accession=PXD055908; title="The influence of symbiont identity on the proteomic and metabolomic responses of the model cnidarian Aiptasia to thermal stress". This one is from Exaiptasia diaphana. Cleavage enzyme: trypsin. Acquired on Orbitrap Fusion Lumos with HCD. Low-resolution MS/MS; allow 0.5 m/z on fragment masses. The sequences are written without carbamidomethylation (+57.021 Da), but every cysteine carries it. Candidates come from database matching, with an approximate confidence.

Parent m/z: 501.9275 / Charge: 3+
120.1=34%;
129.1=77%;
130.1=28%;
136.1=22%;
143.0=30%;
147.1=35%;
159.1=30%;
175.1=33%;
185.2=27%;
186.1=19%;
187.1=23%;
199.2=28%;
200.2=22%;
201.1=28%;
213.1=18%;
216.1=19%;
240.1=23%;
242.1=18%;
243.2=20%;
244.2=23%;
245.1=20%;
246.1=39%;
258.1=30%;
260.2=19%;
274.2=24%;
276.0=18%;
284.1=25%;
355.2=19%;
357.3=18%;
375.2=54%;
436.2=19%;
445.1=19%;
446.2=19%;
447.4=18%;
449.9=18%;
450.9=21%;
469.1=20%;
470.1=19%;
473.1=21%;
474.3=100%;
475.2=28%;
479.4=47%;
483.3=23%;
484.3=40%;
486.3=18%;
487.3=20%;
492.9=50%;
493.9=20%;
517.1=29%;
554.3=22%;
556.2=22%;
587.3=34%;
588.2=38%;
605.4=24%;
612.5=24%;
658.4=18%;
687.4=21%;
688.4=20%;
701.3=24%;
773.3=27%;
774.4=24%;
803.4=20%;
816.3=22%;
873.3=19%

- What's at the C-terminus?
  That is arginine (R).

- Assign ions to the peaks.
  y1 (175.1); y2 (246.1); y3 (375.2); y4 (474.3); y5 (587.3); y7 (803.4); b2 (258.1); b6 (701.3); b7 (816.3); b2-H2O (240.1); y4 M+1 (475.2)

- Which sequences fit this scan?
  EKSQVEDTLVEAR
Estimated confidence: 99%
Not ruled out: none

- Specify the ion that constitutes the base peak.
  The m/z 474.3 peak is y4, meaning the last 4 residues (VEAR), charge 1+.

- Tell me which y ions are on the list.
  y1, y2, y3, y4, y5 and y7.

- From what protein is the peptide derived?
  Uncharacterized protein (A0A913XQA7), residues 2249 to 2261.

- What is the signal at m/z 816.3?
  mz=816.3; ion=b7; description=the first 7 residues (EKSQVED), charge 1+